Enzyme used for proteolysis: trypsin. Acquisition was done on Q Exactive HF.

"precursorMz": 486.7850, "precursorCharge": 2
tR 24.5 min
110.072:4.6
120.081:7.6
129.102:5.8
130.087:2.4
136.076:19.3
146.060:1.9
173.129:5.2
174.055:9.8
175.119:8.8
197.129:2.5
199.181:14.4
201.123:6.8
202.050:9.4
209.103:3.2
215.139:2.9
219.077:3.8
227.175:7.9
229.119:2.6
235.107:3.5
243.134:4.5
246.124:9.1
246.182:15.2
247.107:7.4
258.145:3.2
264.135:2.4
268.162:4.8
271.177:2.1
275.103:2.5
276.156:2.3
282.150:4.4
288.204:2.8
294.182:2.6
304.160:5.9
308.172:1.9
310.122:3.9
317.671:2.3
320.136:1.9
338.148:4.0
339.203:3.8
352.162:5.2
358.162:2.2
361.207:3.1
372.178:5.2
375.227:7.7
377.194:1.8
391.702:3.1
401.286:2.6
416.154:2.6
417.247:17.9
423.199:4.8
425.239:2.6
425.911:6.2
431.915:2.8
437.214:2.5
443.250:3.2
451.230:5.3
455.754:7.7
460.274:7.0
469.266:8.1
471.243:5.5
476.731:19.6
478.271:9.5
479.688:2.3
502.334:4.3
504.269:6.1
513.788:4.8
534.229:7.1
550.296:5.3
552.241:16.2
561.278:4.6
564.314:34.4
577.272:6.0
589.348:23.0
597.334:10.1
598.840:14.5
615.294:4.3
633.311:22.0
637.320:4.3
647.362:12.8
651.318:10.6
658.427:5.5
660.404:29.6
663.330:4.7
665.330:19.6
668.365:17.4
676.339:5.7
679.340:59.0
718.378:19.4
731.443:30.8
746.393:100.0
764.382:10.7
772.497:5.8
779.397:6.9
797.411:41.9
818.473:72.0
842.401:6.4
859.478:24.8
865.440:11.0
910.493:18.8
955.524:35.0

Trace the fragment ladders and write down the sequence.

Neutral precursor mass: 971.555 Da, from m/z 486.7850 at charge 2+.

y ladder from the C-terminus, baseline water + proton = 19.018:
y2 276.156: +257.138 = maybe E + K, or R + T; order not shown
y3 375.227: +99.071 = V
y4 504.269: +129.042 = E
y5 633.311: +129.042 = E
y6 746.393: +113.082 = L/I
y7 859.478: +113.085 = L/I
From the end of the y ladder to the whole peptide (MH+): 113.08 = L/I

Combined: LLLEEV[257.138 Da]. These steps give only the mass of each gap. Leu and Ile weigh the same, so both are written L.

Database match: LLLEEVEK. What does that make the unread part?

Gap 257.138 -> EK (257.138)
Whole peptide: calculated 971.554 Da, measured 971.555.

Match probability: 0.99
Peak annotations:
746.393	y6
859.478	y7
633.311	y5
199.181	a2
478.271	precursor-NH3²⁺
227.175	b2
375.227	y3
504.269	y4
129.102	y1-H2O
615.294	y5-H2O
258.145	y2-H2O
130.087	y1-NH3
276.156	y2